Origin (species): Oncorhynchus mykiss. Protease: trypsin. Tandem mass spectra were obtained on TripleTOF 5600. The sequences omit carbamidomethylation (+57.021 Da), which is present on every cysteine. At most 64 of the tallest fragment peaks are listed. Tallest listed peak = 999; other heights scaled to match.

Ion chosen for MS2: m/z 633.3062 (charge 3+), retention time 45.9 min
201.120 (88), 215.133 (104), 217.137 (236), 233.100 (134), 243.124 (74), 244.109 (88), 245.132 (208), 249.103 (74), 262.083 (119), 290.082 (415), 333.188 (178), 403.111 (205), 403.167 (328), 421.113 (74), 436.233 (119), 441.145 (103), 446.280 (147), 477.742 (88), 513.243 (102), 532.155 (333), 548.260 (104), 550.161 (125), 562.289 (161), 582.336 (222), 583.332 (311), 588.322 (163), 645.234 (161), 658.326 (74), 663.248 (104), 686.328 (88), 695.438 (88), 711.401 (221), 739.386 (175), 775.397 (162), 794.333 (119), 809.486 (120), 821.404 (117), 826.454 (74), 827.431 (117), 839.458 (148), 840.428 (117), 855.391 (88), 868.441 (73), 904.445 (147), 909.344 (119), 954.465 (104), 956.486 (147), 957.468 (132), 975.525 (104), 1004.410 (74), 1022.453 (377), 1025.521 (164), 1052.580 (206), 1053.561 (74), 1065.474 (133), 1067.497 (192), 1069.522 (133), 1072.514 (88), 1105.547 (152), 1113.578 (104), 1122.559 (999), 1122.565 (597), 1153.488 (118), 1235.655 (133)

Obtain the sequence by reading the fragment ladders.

The uncharged mass of the precursor at m/z 633.3062 (3+) is 1896.897 Da.

y series read C-terminus first; origin at water plus a proton (19.018):
y? 333.188: +314.170 = a gap that fits K + W (order open)
y? 446.280: +113.092 = L/I
y? 583.332: +137.052 = H
y? 711.401: +128.069 = Q
y? 839.458: +128.057 = Q
y? 954.465: +115.007 = D
y? 1025.521: +71.056 = A
y? 1122.565: +97.044 = P
y? 1235.655: +113.090 = L/I
How far from the last y ion to MH+? 662.25 = a gap, not read here

b series (read from the N-terminus; start 1.007, a proton):
b? 421.113: +420.106 = a gap, not read here
b? 550.161: +129.048 = E
b? 663.248: +113.087 = L/I

What the steps support is {420.106}ELLPADQQHL{314.170}; they leave the rest open. Each L may be isoleucine.

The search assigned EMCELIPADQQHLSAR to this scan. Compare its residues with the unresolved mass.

420.106 Da is EMC(cam), whose residues add up to 420.114.
314.170 Da is SAR, whose residues add up to 314.170.
The peptide's calculated mass is 1896.882 Da.

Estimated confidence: very likely, 90%
Ion assignments:
233.100	a2
333.188	y3
403.111	b3-H2O
403.167	int. CEL
421.113	b3
446.280	y4
477.742	y8^2+
532.155	b4-H2O
550.161	b4
583.332	y5
645.234	b5-H2O
663.248	b5
711.401	y6
739.386	y13^2+
839.458	y7
855.391	b7-H2O
954.465	y8
1025.521	y9
1105.547	y10-NH3
1122.565	y10
1235.655	y11